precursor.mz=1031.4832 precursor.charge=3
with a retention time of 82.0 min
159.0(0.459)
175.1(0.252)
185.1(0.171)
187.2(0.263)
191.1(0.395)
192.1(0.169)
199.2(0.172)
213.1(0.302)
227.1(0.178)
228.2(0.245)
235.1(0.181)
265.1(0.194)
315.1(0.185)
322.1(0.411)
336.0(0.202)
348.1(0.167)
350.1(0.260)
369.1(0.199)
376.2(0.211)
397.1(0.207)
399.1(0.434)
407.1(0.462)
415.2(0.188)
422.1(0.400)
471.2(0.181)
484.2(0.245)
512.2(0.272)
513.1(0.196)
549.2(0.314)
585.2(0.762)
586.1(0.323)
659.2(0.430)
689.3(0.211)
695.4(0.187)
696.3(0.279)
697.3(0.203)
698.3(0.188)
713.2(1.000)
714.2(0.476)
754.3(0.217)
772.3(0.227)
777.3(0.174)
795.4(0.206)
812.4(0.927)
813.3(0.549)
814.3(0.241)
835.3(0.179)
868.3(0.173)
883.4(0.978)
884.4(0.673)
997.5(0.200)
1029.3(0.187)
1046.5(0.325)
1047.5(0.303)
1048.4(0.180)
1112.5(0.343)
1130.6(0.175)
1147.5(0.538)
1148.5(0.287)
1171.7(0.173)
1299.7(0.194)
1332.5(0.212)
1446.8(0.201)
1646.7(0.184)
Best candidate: EPEGAWGRQSGSGPQSSGPSC(cam)PGRAAPAPTR (prob. 90%)
Modified residues: carbamidomethylation on C21
Molecular formula: C127H198N44O45S
Calculated mass: 3091.4278 Da
Mass error: -0.0 ppm
Intensity explained: 19%
Backbone bonds with an ion: 6 of 30
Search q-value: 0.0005
Order taken from the database: E1-P2, E3-A5, W6-R8, Q9-G13, P14-A28, P29-T30
Fragment matches:
- 883.4: b8
- 884.4: b8 isotope
- 159.0: imm W
- 187.2: y3++
- 175.1: y1
- 484.2: b5
- 754.3: b15-NH3++ or b15-H2O++
- 1299.7: b13
- 227.1: b2
- 199.2: a2

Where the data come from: The proteins were cleaved with trypsin. MS2 fragmentation method: HCD. Low-resolution MS/MS; allow 0.5 m/z on fragment masses.